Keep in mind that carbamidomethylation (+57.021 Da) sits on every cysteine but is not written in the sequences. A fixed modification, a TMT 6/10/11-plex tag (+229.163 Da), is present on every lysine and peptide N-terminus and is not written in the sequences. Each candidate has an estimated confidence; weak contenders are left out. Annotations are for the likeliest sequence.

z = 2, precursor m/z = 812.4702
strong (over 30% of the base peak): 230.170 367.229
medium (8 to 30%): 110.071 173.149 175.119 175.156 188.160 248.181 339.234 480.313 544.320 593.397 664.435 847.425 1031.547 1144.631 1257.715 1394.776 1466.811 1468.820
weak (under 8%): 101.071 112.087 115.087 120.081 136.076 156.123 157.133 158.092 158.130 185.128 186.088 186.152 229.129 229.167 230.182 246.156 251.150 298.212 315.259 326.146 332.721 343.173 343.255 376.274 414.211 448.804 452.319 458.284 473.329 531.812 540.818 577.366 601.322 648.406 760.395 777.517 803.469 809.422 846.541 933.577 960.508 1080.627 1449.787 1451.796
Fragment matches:
- 110.07: H immonium
- 112.09: R-NH3 immonium
- 157.13: internal-LA-CO
- 158.09: y1-NH3
- 175.12: y1
- 185.13: internal-LA
- 186.09: internal-AN
- 229.13: y2-NH3
- 230.17: intact tag
- 246.16: y2
- 298.21: internal-LLA
- 339.23: a1
- 343.17: y3-NH3
- 367.23: b1
- 414.21: y4-NH3
- 452.32: a2
- 480.31: b2
- 531.81: b8-H2O++
- 540.82: b8++
- 544.32: y5
- 593.40: b3
- 664.44: b4
- 760.40: y7
- 777.52: b5
- 803.47: precursor-H2O++
- 846.54: b6-H2O
- 847.43: y8
- 933.58: b7-H2O
- 960.51: y9
- 1031.55: y10
- 1080.63: b8
- 1144.63: y11
- 1257.72: y12
Call: HLLALSSELANAR, probability 99%
PTMs: only the fixed ones
Intensity explained: 71%
Cleavages seen: 9 of 12
Source protein: Moesin a (MSN, A0A669F777)
Position in protein: 551-563
Neutral mass: 1622.926 Da
Residues the ladder does not order: S7-E8, L9-N11

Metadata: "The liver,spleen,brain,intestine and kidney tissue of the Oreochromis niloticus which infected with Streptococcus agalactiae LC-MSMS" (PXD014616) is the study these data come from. Sample: Oreochromis niloticus niloticus. Recorded for this sample: fraction: 10. Proteins were digested with trypsin. Instrument: Q Exactive; fragmentation: HCD.